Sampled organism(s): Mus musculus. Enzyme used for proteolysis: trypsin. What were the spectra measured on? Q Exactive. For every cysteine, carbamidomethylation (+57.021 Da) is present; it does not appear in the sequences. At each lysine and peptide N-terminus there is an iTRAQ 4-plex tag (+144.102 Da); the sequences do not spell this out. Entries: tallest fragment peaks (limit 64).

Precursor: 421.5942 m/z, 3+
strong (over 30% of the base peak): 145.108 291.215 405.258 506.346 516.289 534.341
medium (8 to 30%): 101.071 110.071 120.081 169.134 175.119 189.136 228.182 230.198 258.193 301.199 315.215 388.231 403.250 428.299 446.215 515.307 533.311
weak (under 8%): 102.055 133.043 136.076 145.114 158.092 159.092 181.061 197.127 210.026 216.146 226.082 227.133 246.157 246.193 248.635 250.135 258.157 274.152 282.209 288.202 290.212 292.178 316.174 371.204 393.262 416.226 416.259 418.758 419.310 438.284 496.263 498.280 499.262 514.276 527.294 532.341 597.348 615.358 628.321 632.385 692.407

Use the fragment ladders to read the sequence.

From precursor m/z 421.5942 and charge 3+, the neutral mass comes to 1261.761 Da.

y ladder, starting at 19.018 for water plus a proton, read from the C-terminus:
y1 291.215: +272.197 = K(+144.10)
y2 405.258: +114.043 = N
y3 533.311: +128.053 = Q
y4 632.385: +99.074 = V
MH+ minus the last y ion: 630.38 = residues left unassigned

b ladder, starting at 1.007 for a proton, read from the N-terminus:
b1 258.193: +257.186 = L/I with the terminal +144.10
b3 534.341: +276.148 = a gap that may be L/I + Y (this step gives no order)

The complement of y 632.385 lies 97.05 from b 534.341: P

That gives L[276.148]PVQNK; these steps do not settle the rest. I and L are not distinguished.

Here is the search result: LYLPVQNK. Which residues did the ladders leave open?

- YL: calculated 276.147, observed 276.148
Total: 1261.764 Da calculated, 1261.761 Da from the precursor.

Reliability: confident
Fragment ions: 101.071 immonium Q | 136.076 immonium Y | 145.108 intact tag | 169.134 internal PV-CO | 197.127 internal PV | 230.198 a1 | 258.193 b1 | 291.215 y1 | 388.231 y2-NH3 | 393.262 a2 | 403.250 b2-H2O | 405.258 y2 | 506.346 a3 | 515.307 y3-H2O | 516.289 y3-NH3 | 533.311 y3 | 534.341 b3 | 615.358 y4-NH3 | 632.385 y4